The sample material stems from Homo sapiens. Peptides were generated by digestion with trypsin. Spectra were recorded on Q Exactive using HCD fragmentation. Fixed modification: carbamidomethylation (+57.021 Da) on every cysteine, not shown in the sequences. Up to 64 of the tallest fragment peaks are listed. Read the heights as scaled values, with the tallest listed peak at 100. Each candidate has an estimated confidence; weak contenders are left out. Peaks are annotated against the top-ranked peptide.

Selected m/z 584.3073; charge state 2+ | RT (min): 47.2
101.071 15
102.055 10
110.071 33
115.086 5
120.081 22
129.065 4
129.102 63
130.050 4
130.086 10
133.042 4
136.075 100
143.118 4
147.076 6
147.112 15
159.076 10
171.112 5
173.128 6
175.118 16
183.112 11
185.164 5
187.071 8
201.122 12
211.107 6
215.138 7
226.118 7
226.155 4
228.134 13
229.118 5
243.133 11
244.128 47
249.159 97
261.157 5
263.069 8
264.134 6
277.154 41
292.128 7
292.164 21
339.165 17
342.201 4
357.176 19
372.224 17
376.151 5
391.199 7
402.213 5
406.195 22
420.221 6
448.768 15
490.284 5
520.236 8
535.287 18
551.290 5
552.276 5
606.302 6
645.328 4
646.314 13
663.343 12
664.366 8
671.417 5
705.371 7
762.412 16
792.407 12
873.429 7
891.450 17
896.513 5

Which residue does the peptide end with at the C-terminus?
Q (glutamine).

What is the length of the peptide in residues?
Peptide length = 9 residues.

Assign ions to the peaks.
y_1 +Q = 147.076 | y_2 +P = 244.128 | y_3 +K = 372.224 | y_4 +Y = 535.287 | y_5 +Q = 663.343 | y_6 +V = 762.412 | y_7 +E = 891.450 | b_2 +YL = 277.154 | b_3 +E = 406.195 | y_1-H2O = 129.065 | y_1-NH3 = 130.050 | y_2-H2O = 226.118 | y_5-NH3 = 646.314 | a_2 = 249.159 | internal EV-CO = 201.122 | internal EV-H2O = 211.107 | internal LE-CO = 215.138 | internal KP = 226.155 | internal VQ = 228.134 | internal EV = 229.118 | internal LE = 243.133 | internal QY-CO = 264.134 | internal QY = 292.128 | internal YK = 292.164 | internal EVQ-H2O = 339.165 | internal LEV = 342.201 | internal EVQ = 357.176 | internal VQY = 391.199 | internal QYK = 420.221 | internal EVQY = 520.236 | immonium Q = 101.071 | immonium E = 102.055 | immonium Y = 136.075

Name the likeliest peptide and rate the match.
YLEVQYKPQ (99%)

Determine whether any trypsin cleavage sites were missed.
Count: 0.

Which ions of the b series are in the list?
b2 and b3.

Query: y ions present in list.
y1, y2, y3, y4, y5, y6 and y7.